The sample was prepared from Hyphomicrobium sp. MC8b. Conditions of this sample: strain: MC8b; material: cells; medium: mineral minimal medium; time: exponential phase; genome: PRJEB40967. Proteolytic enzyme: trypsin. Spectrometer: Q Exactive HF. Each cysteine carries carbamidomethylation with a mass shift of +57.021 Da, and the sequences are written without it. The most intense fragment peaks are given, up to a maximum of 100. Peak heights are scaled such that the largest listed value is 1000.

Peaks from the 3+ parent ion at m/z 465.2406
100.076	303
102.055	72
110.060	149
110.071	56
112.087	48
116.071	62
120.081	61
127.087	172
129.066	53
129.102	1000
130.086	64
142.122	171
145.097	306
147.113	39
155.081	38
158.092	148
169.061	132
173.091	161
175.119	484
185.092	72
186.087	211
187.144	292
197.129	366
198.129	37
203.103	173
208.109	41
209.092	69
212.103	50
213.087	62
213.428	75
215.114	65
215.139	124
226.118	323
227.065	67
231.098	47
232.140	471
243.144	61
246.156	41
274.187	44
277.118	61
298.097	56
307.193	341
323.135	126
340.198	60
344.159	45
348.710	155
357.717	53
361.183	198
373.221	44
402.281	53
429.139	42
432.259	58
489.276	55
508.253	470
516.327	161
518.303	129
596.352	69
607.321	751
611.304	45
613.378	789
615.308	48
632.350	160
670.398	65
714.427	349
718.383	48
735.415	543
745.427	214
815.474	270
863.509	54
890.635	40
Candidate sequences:
* ATEDNKKVFEGR, near certain, 99%
PTMs: none
Error: +0.2 ppm
Share of listed intensity explained: 35%
Protein match: Large ribosomal subunit protein bL9 (rplI, N0BCB6)
Neutral mass: 1392.700 Da
Residues whose order the peaks leave open: A1-T2, E3-D4
Matched peaks:
imm. E	102.055
imm. R-NH3	112.087
imm. F	120.081
a2	145.097
b2-H2O	155.081
y1-NH3	158.092
b2	173.091
y1	175.119
y2-NH3	215.114
y2	232.140
y3-NH3	344.159
y3	361.183
y7²⁺	432.259
y8²⁺	489.276
y4	508.253
y5	607.321
y6-NH3	718.383
y6	735.415
y7	863.509